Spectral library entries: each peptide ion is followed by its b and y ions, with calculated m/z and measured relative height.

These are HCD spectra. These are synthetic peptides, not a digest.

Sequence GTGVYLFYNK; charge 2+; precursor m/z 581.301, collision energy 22
147.11	3	y1
159.08	11	b2
216.10	2	b3
261.16	8	y2
315.17	30	b4
424.22	18	y3
424.22	18	y6^2+
473.76	2	y7^2+
478.23	8	b5
502.27	6	y8^2+
552.79	3	y9^2+
571.29	30	y4
591.31	7	b6
684.37	28	y5
738.38	3	b7
847.43	100	y6
901.45	2	b8
946.50	6	y7
1003.52	31	y8
1015.49	1	b9

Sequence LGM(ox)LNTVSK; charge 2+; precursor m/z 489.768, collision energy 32
147.11	31	y1
171.11	46	b2
234.14	79	y2
318.15	51	b3
331.20	37	y6^2+
333.21	23	y3
404.72	19	y7^2+
431.23	2	b4
433.23	5	y8^2+
434.26	30	y4
545.28	2	b5
548.30	65	y5
646.32	3	b6
661.39	98	y6
808.42	28	y7
865.44	100	y8

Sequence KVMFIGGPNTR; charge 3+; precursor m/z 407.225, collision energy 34
175.12	50	y1
228.17	2	b2
244.13	52	y4^2+
272.65	10	y5^2+
276.17	12	y2
310.19	1	b5^2+
359.21	12	b3
390.21	39	y3
487.26	43	y4
506.28	61	b4
544.28	24	y5
546.29	3	y10^2+
601.31	100	y6
619.36	3	b5
714.39	4	y7
733.41	1	b7

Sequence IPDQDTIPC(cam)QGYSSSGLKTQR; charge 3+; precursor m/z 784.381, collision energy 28
175.12	3	y1
211.14	3	b2
266.66	1	y4^2+
303.18	1	y2
323.21	1	y5^2+
326.17	3	b3
351.72	2	y6^2+
395.23	2	y7^2+
404.23	5	y3
438.75	3	y8^2+
454.23	2	b4
482.26	6	y9^2+
532.32	4	y4
563.80	3	y10^2+
569.26	4	b5
592.31	5	y11^2+
645.40	1	y5
656.34	3	y12^2+
670.30	15	b6
702.43	5	y6
736.35	3	y13^2+
783.39	24	b7
784.88	100	y14^2+
789.46	6	y7
841.42	8	y15^2+
876.49	9	y8
891.94	5	y16^2+
949.46	6	y17^2+
963.52	14	y9
1013.49	4	y18^2+
1040.47	2	b9
1071.00	7	y19^2+
1089.01	1	b20^2+
1119.53	3	y20^2+
1126.59	3	y10
1168.53	1	b10
1183.61	7	y11
1225.55	2	b11
1311.67	2	y12
1388.62	1	b12
1471.70	1	y13
1568.75	3	y14

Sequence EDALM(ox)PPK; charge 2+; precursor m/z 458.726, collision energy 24
147.11	3	y1
244.17	7	y2
245.08	7	b2
301.17	5	y5^2+
316.11	3	b3
336.69	7	y6^2+
341.22	100	y3
429.20	1	b4
488.25	40	y4
576.23	1	b5
601.34	18	y5
672.37	19	y6
787.40	3	y7

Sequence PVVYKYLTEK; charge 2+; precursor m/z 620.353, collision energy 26
147.11	14	y1
197.13	75	b2
276.16	7	y2
296.20	39	b3
377.20	11	y3
459.26	7	b4
472.76	2	y7^2+
490.29	5	y4
522.29	38	y8^2+
547.30	3	b9^2+
571.83	26	y9^2+
587.36	7	b5
653.35	25	y5
750.42	3	b6
781.45	24	y6
863.50	7	b7
944.51	66	y7
964.55	5	b8
1043.58	100	y8
1093.59	10	b9
1142.65	10	y9

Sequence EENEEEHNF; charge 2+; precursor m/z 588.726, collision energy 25
166.09	20	y1
259.09	43	b2
280.13	12	y2
373.14	14	b3
417.19	39	y3
459.68	27	y7^2+
502.18	6	b4
506.19	4	b8^2+
524.20	6	y8^2+
546.23	59	y4
675.27	100	y5
760.26	2	b6
804.32	44	y6
897.32	4	b7
918.36	95	y7
1011.36	5	b8
1047.40	5	y8

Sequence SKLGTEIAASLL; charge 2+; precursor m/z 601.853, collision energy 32
132.10	53	y1
216.13	22	b2
245.19	51	y2
329.22	7	b3
332.22	7	y3
365.21	4	b7^2+
386.24	3	b4
400.73	9	b8^2+
403.26	3	y4
436.25	6	b9^2+
474.29	1	y5
479.76	10	b10^2+
487.29	6	b5
536.31	4	b11^2+
558.34	5	y11^2+
587.38	1	y6
616.33	22	b6
729.41	47	b7
800.45	41	b8
871.49	44	b9
958.52	100	b10
1071.60	30	b11

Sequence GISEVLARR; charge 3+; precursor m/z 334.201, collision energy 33
171.11	4	b2
175.12	100	y1
258.17	4	y4^2+
307.71	16	y5^2+
372.23	10	y6^2+
402.26	3	y3
415.75	47	y7^2+
515.34	7	y4

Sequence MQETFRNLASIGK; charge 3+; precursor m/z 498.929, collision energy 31
147.11	20	y1
159.11	2	y3^2+
204.13	34	y2
260.11	18	b2
317.22	8	y3
389.15	3	b3
404.25	10	y4
429.76	2	y8^2+
454.21	2	b7^2+
475.29	9	y5
503.30	7	y9^2+
553.82	20	y10^2+
618.34	100	y11^2+
682.37	59	y12^2+
702.41	2	y7
1005.58	2	y9

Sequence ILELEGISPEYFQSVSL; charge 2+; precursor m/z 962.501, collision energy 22
227.18	21	b2
356.22	34	b3
405.23	9	y4
469.30	18	b4
533.29	6	y5
598.34	26	b5
655.37	44	b6
680.36	12	y6
768.45	48	b7
843.42	14	y7
855.48	25	b8
1069.52	57	y9
1081.58	7	b10
1156.55	100	y10
1269.64	12	y11
1326.66	48	y12
1391.71	6	b12
1455.70	17	y13
1568.78	9	y14

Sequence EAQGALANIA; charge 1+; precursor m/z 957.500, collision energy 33
201.09	31	b2
203.14	8	y2
317.18	6	y3
329.15	66	b3
386.17	31	b4
388.22	4	y4
457.20	100	b5
570.29	48	b6
641.33	37	b7
755.37	17	b8

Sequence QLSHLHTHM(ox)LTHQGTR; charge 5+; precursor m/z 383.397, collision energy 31
175.12	38	y1
231.13	6	y4^2+
276.17	15	y2
290.17	2	b5^2+
299.66	42	y5^2+
333.19	100	y3
350.18	34	y6^2+
366.18	10	y9^3+
399.86	6	y10^3+
406.72	12	y7^2+
445.55	7	y11^3+
461.25	95	y4
480.24	13	y8^2+
483.25	6	y12^3+
548.77	5	y9^2+
598.31	31	y5
599.29	18	y10^2+
667.82	2	y11^2+
699.35	31	y6
716.38	2	b6
812.44	9	y7
959.47	2	y8